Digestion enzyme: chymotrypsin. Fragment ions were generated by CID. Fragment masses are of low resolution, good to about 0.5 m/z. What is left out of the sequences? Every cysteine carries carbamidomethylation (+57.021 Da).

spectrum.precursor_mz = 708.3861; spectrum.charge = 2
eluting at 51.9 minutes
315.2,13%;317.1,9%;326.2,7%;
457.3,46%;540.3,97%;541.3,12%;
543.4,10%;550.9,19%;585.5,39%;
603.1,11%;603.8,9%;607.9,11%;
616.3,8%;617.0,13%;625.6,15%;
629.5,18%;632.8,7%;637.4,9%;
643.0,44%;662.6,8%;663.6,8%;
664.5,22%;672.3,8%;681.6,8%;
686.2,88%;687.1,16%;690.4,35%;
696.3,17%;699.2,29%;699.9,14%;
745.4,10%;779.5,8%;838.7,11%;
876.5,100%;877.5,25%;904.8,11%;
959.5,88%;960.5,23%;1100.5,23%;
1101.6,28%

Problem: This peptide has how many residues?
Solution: It has 14 residues.

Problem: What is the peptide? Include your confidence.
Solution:
1. SARPGAPPPQPLDL, high

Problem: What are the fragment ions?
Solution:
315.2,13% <b3>;317.1,9% <unknown>;326.2,7% <unknown>;
457.3,46% <y4>;540.3,97% <b6>;541.3,12% <b6 isotope>;
543.4,10% <unknown>;550.9,19% <unknown>;585.5,39% <b12^2 or y5>;
603.1,11% <unknown>;603.8,9% <unknown>;607.9,11% <unknown>;
616.3,8% <unknown>;617.0,13% <unknown>;625.6,15% <unknown>;
629.5,18% <y12^2>;632.8,7% <unknown>;637.4,9% <b7>;
643.0,44% <b13^2>;662.6,8% <unknown>;663.6,8% <unknown>;
664.5,22% <unknown>;672.3,8% <unknown>;681.6,8% <unknown>;
686.2,88% <unknown>;687.1,16% <unknown>;690.4,35% <unknown>;
696.3,17% <unknown>;699.2,29% <unknown>;699.9,14% <unknown>;
745.4,10% <unknown>;779.5,8% <y7>;838.7,11% <unknown>;
876.5,100% <y8>;877.5,25% <y8 isotope>;904.8,11% <unknown>;
959.5,88% <b10>;960.5,23% <b10 isotope>;1100.5,23% <unknown>;
1101.6,28% <y11>

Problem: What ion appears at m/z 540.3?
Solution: At m/z 540.3 the ion is b6, which denotes the first 6 residues (SARPGA), charge 1+.